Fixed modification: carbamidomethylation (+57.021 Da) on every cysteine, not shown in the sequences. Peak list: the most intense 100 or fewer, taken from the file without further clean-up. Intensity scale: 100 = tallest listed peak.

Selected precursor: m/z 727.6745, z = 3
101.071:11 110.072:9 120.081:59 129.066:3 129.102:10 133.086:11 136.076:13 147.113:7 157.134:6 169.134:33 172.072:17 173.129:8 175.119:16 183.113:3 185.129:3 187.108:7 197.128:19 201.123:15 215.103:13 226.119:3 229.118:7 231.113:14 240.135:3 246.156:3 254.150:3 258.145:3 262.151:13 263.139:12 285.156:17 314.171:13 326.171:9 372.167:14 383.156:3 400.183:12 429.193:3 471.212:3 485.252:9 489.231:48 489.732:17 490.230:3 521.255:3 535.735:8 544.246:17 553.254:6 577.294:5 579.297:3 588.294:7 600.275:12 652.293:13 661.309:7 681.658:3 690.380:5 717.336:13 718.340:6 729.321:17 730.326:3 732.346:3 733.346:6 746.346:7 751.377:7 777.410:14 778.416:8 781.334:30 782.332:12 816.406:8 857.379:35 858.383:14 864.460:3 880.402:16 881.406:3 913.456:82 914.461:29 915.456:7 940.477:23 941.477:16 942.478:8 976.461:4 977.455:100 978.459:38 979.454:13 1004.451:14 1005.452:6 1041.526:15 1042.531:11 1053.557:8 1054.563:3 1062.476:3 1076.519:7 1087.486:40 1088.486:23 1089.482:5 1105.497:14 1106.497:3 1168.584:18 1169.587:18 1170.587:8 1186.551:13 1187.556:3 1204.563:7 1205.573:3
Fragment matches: 175.12 -> y1 +R, 246.16 -> y2 +A, 521.26 -> y4 +M[Oxidation]Q, 652.29 -> y5 +M, 781.33 -> y6 +E, 880.40 -> y7 +V, 977.46 -> y8 +P, 489.23 -> y8^2, 1076.52 -> y9 +V, 372.17 -> b3 +SFH, 485.25 -> b4 +L, 600.28 -> b5 +D, 729.32 -> b6 +E, 857.38 -> b7 +Q, 429.19 -> b7^2, 1004.45 -> b8 +F, 1105.50 -> b9 +T, 553.25 -> b9^2, 1204.56 -> b10 +V, 588.29 -> y5-CH4SO, 717.34 -> y6-CH4SO, 816.41 -> y7-CH4SO, 913.46 -> y8-CH4SO, 1087.49 -> b9-H2O, 544.25 -> b9-H2O^2, 1186.55 -> b10-H2O, 169.13 -> VP-CO internal, 173.13 -> TV-CO internal, 183.11 -> TV-H2O internal, 197.13 -> VP internal, 201.12 -> TV internal, 229.12 -> LD internal, 326.17 -> PVE internal, 101.07 -> imm. Q, 110.07 -> imm. H, 120.08 -> imm. F, 489.73 -> y8^2+i, 490.23 -> y8^2+2i, 718.34 -> y6-CH4SO+i, 730.33 -> b6+i, 782.33 -> y6+i, 858.38 -> b7+i, 881.41 -> y7+i, 914.46 -> y8-CH4SO+i, 915.46 -> y8-CH4SO+2i, 978.46 -> y8+i, 979.45 -> y8+2i, 1005.45 -> b8+i, 1088.49 -> b9-H2O+i, 1089.48 -> b9-H2O+2i, 1106.50 -> b9+i, 1187.56 -> b10-H2O+i, 1205.57 -> b10+i
Suggested sequence: SFHLDEQFTVPVEMM[Oxidation]QAR
Confidence: 85%
Next best: SFHLDEQFTVPVEM[Oxidation]MQAR - 10%
The doubt is over which residue is modified.
Mods: oxidation on M15
Chemical formula: C95H145N25O30S2
Theoretical neutral mass: 2180.0031 Da
Precursor mass error: -0.6 ppm
Share of listed intensity explained: 69%
From protein: Alpha-2-antiplasmin (SERPINF2, P08697)
Protein positions: 254-271
Measured neutral mass: 2180.002 Da
Residues the ladder does not order: S1-H3, M15-Q16

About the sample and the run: Origin (species): Homo sapiens. Sample conditions: extract: depleted plasma, basic reversed-phase peptide fraction; fraction: 1. The fragments were produced by HCD.